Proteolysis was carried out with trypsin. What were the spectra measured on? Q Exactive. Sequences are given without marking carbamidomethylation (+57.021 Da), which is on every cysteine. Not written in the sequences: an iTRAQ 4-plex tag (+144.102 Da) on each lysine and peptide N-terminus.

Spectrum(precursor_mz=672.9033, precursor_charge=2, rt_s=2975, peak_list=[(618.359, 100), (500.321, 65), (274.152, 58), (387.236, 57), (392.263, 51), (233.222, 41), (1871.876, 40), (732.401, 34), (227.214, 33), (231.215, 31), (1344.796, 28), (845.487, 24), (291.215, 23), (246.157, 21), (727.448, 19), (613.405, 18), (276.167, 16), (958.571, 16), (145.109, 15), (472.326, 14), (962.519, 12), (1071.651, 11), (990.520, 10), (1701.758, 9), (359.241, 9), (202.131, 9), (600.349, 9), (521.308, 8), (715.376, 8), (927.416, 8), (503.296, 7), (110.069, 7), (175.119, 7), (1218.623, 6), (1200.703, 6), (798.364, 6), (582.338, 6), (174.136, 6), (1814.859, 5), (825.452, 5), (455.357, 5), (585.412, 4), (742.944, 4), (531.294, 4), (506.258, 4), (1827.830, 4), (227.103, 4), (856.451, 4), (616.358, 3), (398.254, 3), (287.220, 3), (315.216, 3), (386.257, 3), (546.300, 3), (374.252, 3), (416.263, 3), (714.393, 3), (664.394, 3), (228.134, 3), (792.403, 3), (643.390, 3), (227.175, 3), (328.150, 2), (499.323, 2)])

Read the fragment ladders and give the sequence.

The neutral mass calculated from the precursor m/z 672.9033 and charge 2+ is 1343.792 Da.

y series from the C-terminal end, starting value H2O + H+ (19.018):
y1 291.215: +272.197 = K(+144.10)
y2 392.263: +101.048 = T
y3 521.308: +129.045 = E
y4 618.359: +97.051 = P
y5 732.401: +114.042 = N
y6 845.487: +113.086 = L/I
y7 958.571: +113.084 = L/I
y8 1071.651: +113.080 = L/I
Last y ion to whole peptide (MH+): 273.15 = E with the terminal +144.10

b ions read from the N-terminal end; the starting point is a proton (1.007):
b1 274.152: +273.145 = E with the terminal +144.10
b2 387.236: +113.084 = L/I
b3 500.321: +113.085 = L/I
b4 613.405: +113.084 = L/I
b5 727.448: +114.043 = N

EILLNPETK is the matched peptide, and its calculated mass is 1343.790 Da. Caveat: nothing in these steps tells L from I.

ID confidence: very strong, 99%
Fragment assignments: tag ion (145.109), int PE (227.103), int IL (227.175), int LN (228.134), a1 (246.157), b1 (274.152), y1 (291.215), int PET (328.150), a2 (359.241), y2-H2O (374.252), b2 (387.236), y2 (392.263), a3 (472.326), b3 (500.321), y3-H2O (503.296), y3 (521.308), a4 (585.412), y4-H2O (600.349), b4 (613.405), y4 (618.359), prec-NH3²⁺ (664.394), y5-H2O (714.393), y5-NH3 (715.376), b5 (727.448), y5 (732.401), y6 (845.487), y7 (958.571), y8 (1071.651), prec (1344.796)